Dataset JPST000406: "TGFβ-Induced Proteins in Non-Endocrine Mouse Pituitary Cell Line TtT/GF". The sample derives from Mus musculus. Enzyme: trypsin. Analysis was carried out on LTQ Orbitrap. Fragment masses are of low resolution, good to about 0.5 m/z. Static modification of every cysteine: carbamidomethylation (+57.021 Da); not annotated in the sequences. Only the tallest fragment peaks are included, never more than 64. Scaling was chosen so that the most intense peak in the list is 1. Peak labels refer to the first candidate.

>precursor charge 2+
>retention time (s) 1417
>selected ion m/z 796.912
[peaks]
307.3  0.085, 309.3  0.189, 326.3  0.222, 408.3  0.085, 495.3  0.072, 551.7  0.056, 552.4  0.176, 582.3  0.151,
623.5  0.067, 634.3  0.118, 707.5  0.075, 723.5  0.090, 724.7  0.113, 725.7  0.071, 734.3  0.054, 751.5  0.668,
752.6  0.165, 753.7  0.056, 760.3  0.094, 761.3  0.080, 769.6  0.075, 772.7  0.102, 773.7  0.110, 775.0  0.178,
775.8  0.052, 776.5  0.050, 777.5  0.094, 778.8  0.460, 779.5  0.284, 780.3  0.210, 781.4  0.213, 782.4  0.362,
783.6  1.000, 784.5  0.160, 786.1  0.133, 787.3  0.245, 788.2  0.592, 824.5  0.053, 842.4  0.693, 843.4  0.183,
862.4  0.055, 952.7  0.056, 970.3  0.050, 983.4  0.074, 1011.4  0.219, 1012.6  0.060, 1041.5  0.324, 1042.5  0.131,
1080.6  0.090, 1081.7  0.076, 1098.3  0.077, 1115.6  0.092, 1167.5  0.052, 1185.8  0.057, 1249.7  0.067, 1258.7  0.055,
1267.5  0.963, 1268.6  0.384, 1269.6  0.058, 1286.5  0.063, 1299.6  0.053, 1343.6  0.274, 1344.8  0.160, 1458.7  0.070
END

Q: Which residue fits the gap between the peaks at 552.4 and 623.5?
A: The residue matching the gap of 71.1 is alanine (A), residue mass 71.0.

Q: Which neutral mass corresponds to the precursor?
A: A neutral mass of 1591.809 Da follows from (m/z − 1.00728) × 2.

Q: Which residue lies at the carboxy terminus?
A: It is lysine (K).

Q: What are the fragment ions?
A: 307.3 (y3) | 408.3 (y4) | 495.3 (y5) | 582.3 (y6) | 842.4 (y8) | 970.3 (y9) | 1041.5 (y10) | 1267.5 (y12) | 634.3 (y12²⁺) | 326.3 (b2) | 552.4 (b4) | 623.5 (b5) | 751.5 (b6) | 1011.4 (b8) | 1185.8 (b10) | 1286.5 (b11) | 1343.6 (b12) | 824.5 (y8-H2O) | 1249.7 (y12-H2O) | 309.3 (b2-NH3) | 734.3 (b6-NH3) | 1080.6 (b9-H2O) | 1167.5 (b10-H2O) | 723.5 (a6) | 1258.7 (a11) | 788.2 (p-H2O²⁺) | 752.6 (b6 iso1) | 843.4 (y8 iso1) | 1012.6 (b8 iso1) | 1042.5 (y10 iso1) | 1268.6 (y12 iso1) | 1344.8 (b12 iso1)

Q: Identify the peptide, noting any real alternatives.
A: YR[Label:13C(6)]PEAQPYSSTGPK[Label:13C(6)] (99%)

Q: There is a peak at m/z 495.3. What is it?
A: Ion y5 is the peak at m/z 495.3: the last 5 residues (STGPK), charge 1+.